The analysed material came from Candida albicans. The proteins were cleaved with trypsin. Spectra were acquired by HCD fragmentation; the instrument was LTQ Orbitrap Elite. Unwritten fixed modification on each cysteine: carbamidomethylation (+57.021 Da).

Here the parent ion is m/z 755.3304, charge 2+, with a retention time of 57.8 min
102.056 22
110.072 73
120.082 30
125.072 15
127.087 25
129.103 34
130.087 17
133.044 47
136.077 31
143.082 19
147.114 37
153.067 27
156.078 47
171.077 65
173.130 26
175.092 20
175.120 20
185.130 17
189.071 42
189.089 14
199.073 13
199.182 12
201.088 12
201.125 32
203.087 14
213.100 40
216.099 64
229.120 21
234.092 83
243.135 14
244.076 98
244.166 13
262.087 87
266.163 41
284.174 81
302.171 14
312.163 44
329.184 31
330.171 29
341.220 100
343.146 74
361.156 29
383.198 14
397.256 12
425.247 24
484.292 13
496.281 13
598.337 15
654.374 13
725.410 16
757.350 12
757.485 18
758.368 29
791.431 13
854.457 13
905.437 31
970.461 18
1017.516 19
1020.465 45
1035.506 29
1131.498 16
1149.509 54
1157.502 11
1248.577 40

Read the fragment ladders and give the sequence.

Precursor m/z 755.3304, charge 2+, neutral mass 1508.646 Da.

We read the y series from the C-terminus, starting from water plus a proton (19.018):
y1 147.114: +128.096 = K
y2 284.174: +137.060 = H
y3 397.256: +113.082 = L/I
y4 484.292: +87.036 = S
y5 598.337: +114.045 = N
y6 758.368: +160.031 = C(+57.02)
y7 905.437: +147.069 = F
y8 1020.465: +115.028 = D
y9 1149.509: +129.044 = E
y10 1248.577: +99.068 = V
The last y ion falls 261.08 short of MH+, which corresponds to perhaps C(+57.02) + T, or M(+15.99) + N (order unknown)

Reading the b ions from the N-terminus, with a proton (1.007) as the start:
b2 262.087: +261.080 = perhaps C(+57.02) + T, or M(+15.99) + N (order unknown)
b3 361.156: +99.069 = V

Result: [gap 261.080]VEDFCNSLHK, incomplete where a mass is shown. L is written for L/I.

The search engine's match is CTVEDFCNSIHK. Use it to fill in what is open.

C(+57.02)T accounts for the 261.080 gap (calc. 261.078).
Peptide mass: 1508.639 Da (calculated).

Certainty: near certain
Peaks accounted for: 147.11 y1; 284.17 y2; 397.26 y3; 484.29 y4; 598.34 y5; 758.37 y6; 905.44 y7; 1020.47 y8; 1149.51 y9; 1248.58 y10; 262.09 b2; 361.16 b3; 129.10 y1-H2O; 130.09 y1-NH3; 266.16 y2-H2O; 1131.50 y9-H2O; 244.08 b2-H2O; 343.15 b3-H2O; 133.04 a1; 234.09 a2; 173.13 int(TV-CO); 201.13 int(TV); 229.12 int(VE); 330.17 int(TVE); 102.06 immonium E; 110.07 immonium H; 120.08 immonium F